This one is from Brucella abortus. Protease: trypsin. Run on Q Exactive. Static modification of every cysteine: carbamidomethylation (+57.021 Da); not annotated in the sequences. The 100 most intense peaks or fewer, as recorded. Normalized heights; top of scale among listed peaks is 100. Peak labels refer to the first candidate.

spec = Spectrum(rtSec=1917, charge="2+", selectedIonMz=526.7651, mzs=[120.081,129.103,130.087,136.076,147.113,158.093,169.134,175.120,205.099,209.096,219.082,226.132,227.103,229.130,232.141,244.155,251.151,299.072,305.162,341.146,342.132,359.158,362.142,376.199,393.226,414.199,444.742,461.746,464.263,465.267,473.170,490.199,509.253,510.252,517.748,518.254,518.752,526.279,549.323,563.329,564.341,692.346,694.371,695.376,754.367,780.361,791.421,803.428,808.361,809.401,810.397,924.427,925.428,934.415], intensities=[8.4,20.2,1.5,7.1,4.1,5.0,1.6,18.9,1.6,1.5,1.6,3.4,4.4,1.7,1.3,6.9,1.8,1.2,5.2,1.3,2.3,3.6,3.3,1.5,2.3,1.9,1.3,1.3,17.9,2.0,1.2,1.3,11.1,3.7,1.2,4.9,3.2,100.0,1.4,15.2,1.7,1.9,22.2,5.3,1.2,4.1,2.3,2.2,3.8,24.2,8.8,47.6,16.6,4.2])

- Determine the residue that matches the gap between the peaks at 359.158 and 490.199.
  The separation is 131.041, consistent with methionine (M) at residue mass 131.040.

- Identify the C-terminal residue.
  Arginine [R].

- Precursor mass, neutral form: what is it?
  By the relation M = (m/z − 1.00728) × 2, M is 1051.516 Da.

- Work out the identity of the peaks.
  y8 = 924.427 | y7 = 809.401 | y6 = 694.371 | y1 = 175.120 | y4 = 464.263 | y8 isotope = 925.428 | y5 = 563.329 | imm. F = 120.081 | y6 isotope = 695.376 | y1-NH3 = 158.093 | parent-NH3++ = 518.254 | b2-NH3 = 227.103 | b3 = 359.158 | parent-NH3++ isotope = 518.752 | b3-NH3 = 342.132 | y3 = 393.226 | y4 isotope = 465.267 | y2-NH3 = 229.130 | y3-NH3 = 376.199 | b3-H2O = 341.146 | b4 = 490.199 | b4-NH3 = 473.170

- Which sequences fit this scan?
  KDDMVAFAR
Est. probability: 0.99

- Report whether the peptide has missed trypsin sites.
  Total missed: 1 (after K1).

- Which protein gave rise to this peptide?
  Methylglyoxal synthase (mgsA, P0CB36), residues 16 to 24.

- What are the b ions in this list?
  b3 and b4.